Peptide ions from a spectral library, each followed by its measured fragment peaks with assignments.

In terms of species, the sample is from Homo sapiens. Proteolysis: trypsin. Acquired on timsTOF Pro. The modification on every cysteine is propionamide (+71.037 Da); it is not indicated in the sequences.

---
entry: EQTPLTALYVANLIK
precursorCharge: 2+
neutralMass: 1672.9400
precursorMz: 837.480
masses: [240.101, 258.109, 272.162, 312.193, 341.147, 357.214, 359.159, 373.280, 419.233, 440.218, 484.260, 487.325, 492.283, 502.269, 503.272, 558.362, 576.298, 652.330, 657.428, 658.404, 659.382, 692.280, 699.922, 705.357, 708.917, 708.936, 709.435, 713.396, 714.353, 820.494, 828.464, 839.449, 933.581, 1004.612, 1105.666, 1142.659, 1151.583, 1152.580, 1253.635, 1315.801]
heights: [399, 147, 154, 192, 445, 138, 377, 179, 200, 213, 130, 215, 175, 151, 183, 397, 330, 315, 470, 869, 132, 125, 228, 224, 154, 139, 326, 343, 136, 999, 154, 145, 539, 492, 582, 170, 539, 625, 262, 924]
assignment: ["b2-H2O", "b2", null, "TPL internal", "b3-H2O", null, "b3", "y3", null, null, null, "y4", null, null, null, "y5", null, "b6-H2O", "y6", "y12^2", "PLTALY internal", null, "y13-H2O^2", null, null, "y13^2", null, null, null, "y7", null, null, "y8", "y9", "y10", null, null, null, null, "y12"]
Probability correct: 0.99

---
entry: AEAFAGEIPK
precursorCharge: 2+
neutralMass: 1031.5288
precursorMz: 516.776
masses: [244.167, 272.124, 273.131, 275.141, 276.131, 329.147, 330.146, 341.701, 347.172, 353.207, 356.162, 357.252, 359.171, 371.196, 395.161, 401.185, 402.885, 405.179, 414.237, 442.225, 458.204, 476.214, 479.229, 490.268, 509.308, 543.316, 544.305, 545.322, 571.290, 589.294, 591.271, 609.300, 614.350, 675.367, 691.322, 710.301, 761.421, 789.462, 832.453, 903.467]
heights: [357, 159, 92, 109, 99, 95, 87, 77, 160, 73, 100, 193, 93, 117, 73, 78, 80, 277, 66, 105, 164, 285, 115, 155, 69, 523, 81, 180, 83, 78, 77, 109, 999, 66, 108, 73, 956, 85, 753, 68]
assignment: ["y2", "b3", null, null, null, null, null, null, "AFAG internal", null, null, "y3", null, "AGEI internal", null, "b4-H2O", null, "FAGE internal", null, null, null, null, null, null, null, "y5", null, null, null, null, null, null, "y6", null, null, null, "y7", null, "y8", null]
Probability correct: 0.99

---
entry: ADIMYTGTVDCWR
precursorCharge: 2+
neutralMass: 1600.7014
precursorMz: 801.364
masses: [300.157, 338.180, 349.189, 350.132, 418.199, 424.219, 431.196, 433.202, 461.254, 487.264, 535.248, 548.266, 560.320, 566.264, 582.230, 607.292, 650.273, 658.846, 659.350, 675.345, 707.861, 712.763, 719.864, 749.340, 788.887, 793.354, 794.400, 850.390, 882.444, 897.514, 907.409, 909.433, 990.443, 1008.456, 1045.439, 1119.595, 1129.585, 1144.499, 1171.520, 1302.564]
heights: [294, 79, 72, 124, 93, 69, 169, 67, 181, 88, 144, 87, 185, 107, 99, 95, 290, 379, 430, 71, 78, 83, 131, 171, 96, 111, 74, 109, 115, 85, 599, 77, 75, 999, 141, 73, 74, 88, 335, 133]
assignment: ["b3", null, null, null, null, null, "b4", null, null, null, "y3", null, null, null, null, null, "y4", null, null, null, null, null, null, "y5", null, null, null, "y6", null, null, "y7", null, "y8-H2O", "y8", null, null, null, null, "y9", "y10"]
Probability correct: 0.99

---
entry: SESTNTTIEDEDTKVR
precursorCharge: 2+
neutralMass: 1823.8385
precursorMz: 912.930
masses: [287.110, 402.287, 409.182, 489.271, 503.186, 503.328, 504.339, 567.199, 574.255, 602.240, 609.758, 618.357, 686.259, 704.289, 711.288, 711.856, 721.294, 734.334, 745.962, 747.402, 761.372, 794.386, 795.893, 798.378, 804.890, 816.373, 823.485, 837.388, 862.425, 863.473, 864.897, 882.912, 894.905, 902.473, 903.912, 904.920, 908.371, 991.471, 1104.553, 1206.594]
heights: [189, 225, 164, 244, 219, 345, 223, 225, 166, 429, 221, 212, 302, 172, 223, 166, 206, 193, 181, 551, 465, 195, 164, 321, 255, 338, 170, 756, 255, 327, 168, 178, 176, 172, 336, 672, 179, 999, 465, 189]
assignment: [null, "y3", null, null, null, "y4", null, null, null, "b6-H2O", null, "y5", null, null, null, null, "b7", null, null, "y6", "y13^2", null, "y14-H2O^2", null, "y14^2", "b8-H2O", null, null, "y7", null, null, null, null, null, "prec-H2O^2", null, null, "y8", "y9", null]
Probability correct: 0.99